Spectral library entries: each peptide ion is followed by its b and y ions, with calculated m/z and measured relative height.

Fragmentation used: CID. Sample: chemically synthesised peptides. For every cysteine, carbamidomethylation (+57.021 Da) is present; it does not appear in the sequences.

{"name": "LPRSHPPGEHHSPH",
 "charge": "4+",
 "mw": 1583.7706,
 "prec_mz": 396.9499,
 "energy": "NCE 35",
 "mz_values": [332.155, 591.336, 554.786, 449.202, 497.728, 239.114, 486.257, 491.236, 296.172, 477.220, 477.241, 307.643, 156.077, 230.134, 340.162, 415.879, 370.193, 253.130, 344.698, 444.890, 458.885, 406.851, 743.322, 299.804, 372.165, 454.277, 400.675, 623.315, 281.493, 971.506, 377.841, 211.144, 614.279, 267.453, 324.507, 688.389, 367.245, 897.396, 800.343, 785.442, 170.584, 227.642, 127.068, 184.126, 842.463, 715.358, 994.449, 736.351],
 "intensity_values": [100, 42, 27, 23, 21, 21, 16, 16, 11, 10, 10, 10, 7, 5, 4, 3, 3, 3, 3, 3, 2, 2, 1, 1, 1, 1, 1, 1, 1, 1, 1, 1, 1, 1, 1, 1, 1, 1, 1, 1, 1, 1, 1, 1, 1, 1, 1, 1],
 "ann": ["y9+++", "b5", "b10++", "y8++", "y9++", "y4++", "b9++", "y13+++", "b5++", "y4", "b13+++", "y5++", "y1", "b6+++", "y3", "b11+++", "b10+++", "y2", "b6++", "b12+++", "y12+++", "y11+++", "y6", "y8+++", "y6++", "b4", "y7++", "b11++", "b8+++", "b9", "y10+++", "b2", "y5", "y7+++", "b9+++", "b6", "b3", "y8", "y7", "b7", "y3++", "b4++", "y2++", "b3++", "b8", "b13++", "y9", "y13++"]}

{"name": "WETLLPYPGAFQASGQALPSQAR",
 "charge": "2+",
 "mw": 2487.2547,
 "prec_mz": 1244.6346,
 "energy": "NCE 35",
 "mz_values": [1845.924, 1585.808, 923.466, 558.299, 980.008, 793.408, 1930.970, 1014.533, 1360.697, 1085.570, 903.461, 643.345, 671.383, 1213.628, 742.421, 927.501, 1959.008, 1474.737, 1748.871, 1817.886, 1431.734, 1128.572, 1488.755, 530.261, 1746.849, 1275.641, 1403.699, 870.479, 1036.550, 417.177, 1561.769, 874.939, 1057.535, 1000.514, 607.318, 1618.790, 461.247, 680.852, 740.398, 1151.595, 716.371, 374.215],
 "intensity_values": [100, 72, 65, 51, 29, 26, 24, 13, 11, 10, 10, 10, 9, 9, 9, 8, 5, 5, 5, 4, 4, 4, 3, 3, 3, 3, 2, 2, 2, 2, 2, 1, 1, 1, 1, 1, 1, 1, 1, 1, 1, 1],
 "ann": ["y18", "y16", "y18++", "y5", "y19++", "y16++", "b18", "y10", "y13", "y11", "b7", "b5", "y6", "y12", "y7", "y9", "y19", "b13", "y17", "b17", "y14", "b10", "y15", "b4", "b16", "b11", "b12", "y8", "y20++", "b3", "b14", "y17++", "b9", "b8", "y12++", "b15", "y4", "y13++", "b6", "y22++", "y14++", "y3"]}

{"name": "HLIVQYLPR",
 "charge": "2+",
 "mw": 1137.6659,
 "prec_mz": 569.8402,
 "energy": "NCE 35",
 "mz_values": [888.530, 775.446, 251.150, 1001.614, 676.378, 364.234, 548.319, 867.509, 463.303, 272.172, 385.256, 754.425, 591.361, 501.311, 175.119, 482.784, 964.561, 388.227, 434.258, 296.184, 232.155],
 "intensity_values": [100, 49, 41, 17, 17, 13, 10, 8, 7, 6, 4, 4, 3, 1, 1, 1, 1, 1, 1, 1, 1],
 "ann": ["y7", "y6", "b2", "y8", "y5", "b3", "y4", "b7", "b4", "y2", "y3", "b6", "b5", "y8++", "y1", "b8++", "b8", "y6++", "b7++", "b5++", "b4++"]}

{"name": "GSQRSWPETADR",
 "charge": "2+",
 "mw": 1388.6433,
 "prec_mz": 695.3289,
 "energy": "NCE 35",
 "mz_values": [1215.539, 688.326, 928.427, 462.231, 961.437, 874.405, 429.220, 1100.512, 702.332, 516.253, 481.222, 623.302, 591.273, 1029.475, 559.273, 273.119, 361.183, 290.146, 344.667, 799.385, 1117.538, 608.273, 515.241, 550.760, 400.196, 437.706, 1245.597, 351.670],
 "intensity_values": [100, 65, 58, 56, 47, 28, 18, 14, 13, 10, 7, 6, 6, 5, 5, 5, 4, 3, 3, 2, 2, 2, 2, 2, 1, 1, 1, 1],
 "ann": ["b11", "y6", "b8", "y4", "y8", "y7", "b4", "b10", "b6", "b5", "y8++", "y10++", "y5", "b9", "y9++", "b3", "y3", "y2", "y6++", "b7", "y9", "b11++", "b9++", "b10++", "b7++", "y7++", "y10", "b6++"]}

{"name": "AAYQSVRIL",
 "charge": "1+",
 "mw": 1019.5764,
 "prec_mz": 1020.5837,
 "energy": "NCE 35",
 "mz_values": [776.405, 889.489, 500.355, 715.446, 620.304, 878.509, 521.235, 587.388, 434.203, 401.287, 949.547, 306.145],
 "intensity_values": [100, 33, 7, 6, 6, 6, 5, 4, 4, 2, 2, 1],
 "ann": ["b7", "b8", "y4", "y6", "b6", "y7", "b5", "y5", "b4", "y3", "y8", "b3"]}

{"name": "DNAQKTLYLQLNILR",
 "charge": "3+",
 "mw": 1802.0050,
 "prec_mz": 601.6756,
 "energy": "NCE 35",
 "mz_values": [515.330, 628.414, 588.306, 644.848, 756.473, 758.412, 524.277, 814.954, 516.814, 787.475, 934.463, 288.203, 771.400, 701.870, 751.956, 435.282, 401.287, 378.740, 687.927, 467.735, 1047.547, 869.557, 557.268, 429.173, 1032.620, 230.077, 314.711, 301.114, 175.119, 573.356, 1175.605, 658.315, 623.880, 386.203, 258.169, 1288.690, 1246.752, 279.138],
 "intensity_values": [100, 83, 66, 61, 60, 50, 44, 35, 35, 31, 26, 18, 18, 17, 17, 15, 14, 13, 13, 13, 13, 12, 8, 5, 5, 4, 4, 4, 4, 4, 4, 3, 2, 1, 1, 1, 1, 1],
 "ann": ["y4", "y5", "b10++", "b11++", "y6", "b13++", "b9++", "b14++", "y8++", "y13++", "b8", "y2", "b7", "b12++", "y12++", "y7++", "y3", "y6++", "y11++", "b8++", "b9", "y7", "b5", "b4", "y8", "b2", "y5++", "b3", "y1", "y9++", "b10", "b6", "y10++", "b7++", "y4++", "b11", "y10", "b5++"]}

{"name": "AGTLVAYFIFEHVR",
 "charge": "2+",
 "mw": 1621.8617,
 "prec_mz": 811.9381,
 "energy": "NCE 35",
 "mz_values": [1181.610, 1110.573, 676.366, 947.510, 687.357, 800.441, 540.289, 1280.679, 411.246, 640.843, 747.909, 697.385, 1448.757, 591.309, 936.519, 442.266, 1083.587, 343.198, 513.303, 1349.689, 823.435, 776.420, 274.187, 1212.630, 555.790, 474.259, 1393.763, 675.348, 230.114, 1494.810, 1551.832],
 "intensity_values": [100, 81, 80, 72, 54, 32, 25, 23, 14, 13, 12, 11, 10, 9, 7, 7, 6, 6, 6, 5, 4, 4, 4, 3, 3, 2, 2, 1, 1, 1, 1],
 "ann": ["y9", "y8", "b7", "y7", "y5", "y6", "y4", "y10", "y3", "y10++", "y12++", "y11++", "b13", "y9++", "b9", "b5", "b10", "b4", "b6", "b12", "b8", "y13++", "y2", "b11", "y8++", "y7++", "y11", "b12++", "b3", "y12", "y13"]}